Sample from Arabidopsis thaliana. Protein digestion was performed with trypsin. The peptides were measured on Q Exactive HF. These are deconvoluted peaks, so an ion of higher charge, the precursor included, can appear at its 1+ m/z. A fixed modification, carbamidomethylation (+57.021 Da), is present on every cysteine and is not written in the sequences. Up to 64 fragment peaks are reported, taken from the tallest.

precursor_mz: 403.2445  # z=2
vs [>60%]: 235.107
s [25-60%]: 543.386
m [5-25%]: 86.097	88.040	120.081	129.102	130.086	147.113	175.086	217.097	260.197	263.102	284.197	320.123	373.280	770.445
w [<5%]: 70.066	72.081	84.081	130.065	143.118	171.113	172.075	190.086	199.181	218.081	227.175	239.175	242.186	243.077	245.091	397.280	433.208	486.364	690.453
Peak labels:
84.081	imm(K-NH3)
86.097	imm(L/I)
88.040	a1
120.081	imm(F)
129.102	y1-H2O
130.086	y1-NH3
143.118	internal GI-CO
147.113	y1
171.113	internal GI
199.181	internal II-CO
227.175	internal II
235.107	a2
242.186	y2-H2O
245.091	b2-H2O
260.197	y2
263.102	b2
284.197	internal GII
320.123	b3
373.280	y3
397.280	internal GIIL
433.208	b4
486.364	y4
543.386	y5
690.453	y6
Peptide candidates:
1) DFGIILK	99%
Modifications: none
Theoretical neutral mass: 804.4745 Da
Intensity explained: 89%
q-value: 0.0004
Observed mass: 804.474 Da